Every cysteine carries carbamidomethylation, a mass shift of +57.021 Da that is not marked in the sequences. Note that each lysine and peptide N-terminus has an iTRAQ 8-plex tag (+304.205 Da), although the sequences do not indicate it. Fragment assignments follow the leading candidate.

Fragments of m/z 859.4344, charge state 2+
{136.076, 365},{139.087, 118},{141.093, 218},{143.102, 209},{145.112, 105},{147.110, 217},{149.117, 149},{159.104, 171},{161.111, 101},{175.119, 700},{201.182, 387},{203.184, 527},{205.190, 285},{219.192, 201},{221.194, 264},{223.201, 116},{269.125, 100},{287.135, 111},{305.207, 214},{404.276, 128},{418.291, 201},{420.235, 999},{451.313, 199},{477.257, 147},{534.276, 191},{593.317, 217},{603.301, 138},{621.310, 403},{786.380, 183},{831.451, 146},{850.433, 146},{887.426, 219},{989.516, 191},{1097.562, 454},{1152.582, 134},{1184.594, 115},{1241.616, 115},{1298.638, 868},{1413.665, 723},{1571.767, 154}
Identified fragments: {"y1 +R": 175.119, "y6": 786.380, "y7 +T": 887.426, "y9 +PI": 1097.562, "y10 +S": 1184.594, "y11 +G": 1241.616, "y12 +G": 1298.638, "b1 +D": 420.235, "b2 +G": 477.257, "b3 +G": 534.276, "b4 +S": 621.310, "b6 +PI": 831.451, "b8 +TG": 989.516, "b9 +Y": 1152.582, "y2-17": 287.135, "b4-18": 603.301, "a4": 593.317, "precursor-18^2": 850.433, "imm. Y": 136.076}
Best hit: DGGSPITGYYVER
Estimated confidence: confident, 99%
Close rivals: nothing close
Modified residues: only the fixed ones
Formula: C69[13C]7H116N19[15N]O25
Monoisotopic mass: 1716.8626 Da
Cleavages seen: 9 of 12
Observed mass: 1716.854 Da
Termini: one end was not made by the enzyme

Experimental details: Species: Sus scrofa domesticus. Experimental condition: run type: fraction series; strain: Duroc x Landrace x Large White crossbred; material: longissimus dorsi skeletal muscle; multiplexed diets: control (1.31% lysine), lysine deficiency (0.83% lysine), lysine rescue, pooled reference; fraction: 10. Digested with trypsin. Precursors were fragmented using HCD; instrument: Orbitrap Fusion.